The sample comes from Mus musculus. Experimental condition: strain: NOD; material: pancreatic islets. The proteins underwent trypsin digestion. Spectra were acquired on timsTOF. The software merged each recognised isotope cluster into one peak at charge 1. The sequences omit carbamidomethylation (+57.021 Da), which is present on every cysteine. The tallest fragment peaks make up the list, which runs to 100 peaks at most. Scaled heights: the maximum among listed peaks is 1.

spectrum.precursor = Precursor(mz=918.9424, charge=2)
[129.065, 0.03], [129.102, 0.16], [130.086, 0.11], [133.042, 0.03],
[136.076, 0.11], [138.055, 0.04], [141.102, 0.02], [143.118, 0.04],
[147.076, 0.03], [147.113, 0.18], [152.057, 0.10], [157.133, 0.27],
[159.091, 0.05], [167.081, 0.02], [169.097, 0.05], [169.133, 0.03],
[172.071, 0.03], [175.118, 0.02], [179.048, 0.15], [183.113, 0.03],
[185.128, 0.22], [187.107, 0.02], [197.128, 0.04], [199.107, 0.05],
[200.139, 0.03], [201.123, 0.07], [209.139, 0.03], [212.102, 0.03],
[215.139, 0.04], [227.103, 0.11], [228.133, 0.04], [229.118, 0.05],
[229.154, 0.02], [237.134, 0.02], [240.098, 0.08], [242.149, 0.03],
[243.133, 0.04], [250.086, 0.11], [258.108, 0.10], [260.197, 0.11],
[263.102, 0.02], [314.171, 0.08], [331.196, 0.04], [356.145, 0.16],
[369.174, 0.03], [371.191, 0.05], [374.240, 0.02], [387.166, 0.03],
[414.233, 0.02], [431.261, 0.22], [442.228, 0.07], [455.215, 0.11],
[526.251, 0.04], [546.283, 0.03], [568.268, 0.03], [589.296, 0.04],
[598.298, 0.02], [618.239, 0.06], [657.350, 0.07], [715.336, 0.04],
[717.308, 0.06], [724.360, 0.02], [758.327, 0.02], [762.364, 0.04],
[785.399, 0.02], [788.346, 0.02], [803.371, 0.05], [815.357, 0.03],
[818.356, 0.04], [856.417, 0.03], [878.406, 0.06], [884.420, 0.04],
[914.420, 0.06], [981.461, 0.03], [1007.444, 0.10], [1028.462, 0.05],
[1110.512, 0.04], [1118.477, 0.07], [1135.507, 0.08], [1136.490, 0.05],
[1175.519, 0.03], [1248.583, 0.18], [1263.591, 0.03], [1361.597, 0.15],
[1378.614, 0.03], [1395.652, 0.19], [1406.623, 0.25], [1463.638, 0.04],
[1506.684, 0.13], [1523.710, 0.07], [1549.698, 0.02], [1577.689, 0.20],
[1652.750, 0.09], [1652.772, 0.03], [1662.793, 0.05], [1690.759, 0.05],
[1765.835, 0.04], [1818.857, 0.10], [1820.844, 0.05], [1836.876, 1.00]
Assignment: ALEQFLQEYFDGNLK with a sodium ion in place of a proton (+21.982 Da) (unlocalised)
Confidence in the match: 0.90
Assignments:
parent	1836.876
a2	157.133
b11	1406.623
y4	431.261
b2	185.128
b13	1577.689
y11	1395.652
y10	1248.583
y1	147.113
y1-H2O	129.102
y12-NH3	1506.684
y1-NH3	130.086
imm(Y)	136.076
y2	260.197
internal EQ	258.108
y8	1007.444
y13	1652.750
b3	314.171
y9	1135.507
internal EQ-H2O	240.098
y9-NH3	1118.477
b4	442.228
y12	1523.710
y7	878.406
internal LEQ	371.191
b14	1690.759
b5	589.296
b12	1463.638
y12++	762.364
internal LE-CO	215.139
internal LE	243.133
y14	1765.835
y6	715.336
internal NL	228.133
internal NL-CO	200.139
y5	568.268
internal GN	172.071
internal LQ	242.149
y11-NH3	1378.614
a13	1549.698
y4-NH3	414.233
y3	374.240